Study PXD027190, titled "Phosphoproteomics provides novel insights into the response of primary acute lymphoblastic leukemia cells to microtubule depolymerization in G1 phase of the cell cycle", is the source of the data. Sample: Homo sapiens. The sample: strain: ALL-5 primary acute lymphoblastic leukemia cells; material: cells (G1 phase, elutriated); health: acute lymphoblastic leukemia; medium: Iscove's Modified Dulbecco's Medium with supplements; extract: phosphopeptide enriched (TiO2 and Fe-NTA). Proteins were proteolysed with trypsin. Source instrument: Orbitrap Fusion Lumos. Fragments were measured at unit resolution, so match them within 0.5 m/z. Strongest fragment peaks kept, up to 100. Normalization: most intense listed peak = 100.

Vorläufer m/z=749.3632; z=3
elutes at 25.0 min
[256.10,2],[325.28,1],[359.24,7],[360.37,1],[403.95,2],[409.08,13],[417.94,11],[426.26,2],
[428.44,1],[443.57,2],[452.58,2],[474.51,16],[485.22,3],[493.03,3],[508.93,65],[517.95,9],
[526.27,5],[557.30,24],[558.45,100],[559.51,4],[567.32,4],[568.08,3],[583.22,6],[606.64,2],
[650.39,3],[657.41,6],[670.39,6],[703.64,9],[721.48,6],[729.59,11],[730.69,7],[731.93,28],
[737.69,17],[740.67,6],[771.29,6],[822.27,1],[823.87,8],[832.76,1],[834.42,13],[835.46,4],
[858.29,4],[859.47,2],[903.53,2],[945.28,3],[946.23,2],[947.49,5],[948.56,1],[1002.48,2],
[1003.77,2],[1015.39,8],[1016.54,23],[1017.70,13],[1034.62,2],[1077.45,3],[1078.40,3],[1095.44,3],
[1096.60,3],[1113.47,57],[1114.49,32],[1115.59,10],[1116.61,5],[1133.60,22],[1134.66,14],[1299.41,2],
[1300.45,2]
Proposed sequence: [+229.1629]-TSSESIISVPASSTSGS[+79.9663]PSR 0.90; [+229.1629]-TSSESIISVPASSTSGSPS[+79.9663]R 0.05
Elemental formula: C86[13C]4H154N24[15N]O39P
Calculated monoisotopic mass: 2245.0678 Da
Cleavages seen: 13 of 19
Protein's organism: Homo sapiens
What each peak is for the first candidate:
mz,ion
359.24,y3
360.37,y3 isotope
417.94,b6²⁺
474.51,b7²⁺
485.22,y5-H3PO4
508.93,y10²⁺
517.95,b8²⁺
526.27,y4
557.30,y11²⁺
583.22,y5
650.39,y13²⁺
670.39,y6
721.48,b5
729.59,b13-H2O²⁺
771.29,y7
834.42,b6
835.46,b6 isotope
858.29,y8
859.47,y8 isotope
945.28,y9
946.23,y9 isotope
947.49,b7
948.56,b7 isotope
1016.54,b8-H2O or y10
1034.62,b8
1095.44,y11-H2O
1113.47,y11
1114.49,y11 isotope
1133.60,b9
1134.66,b9 isotope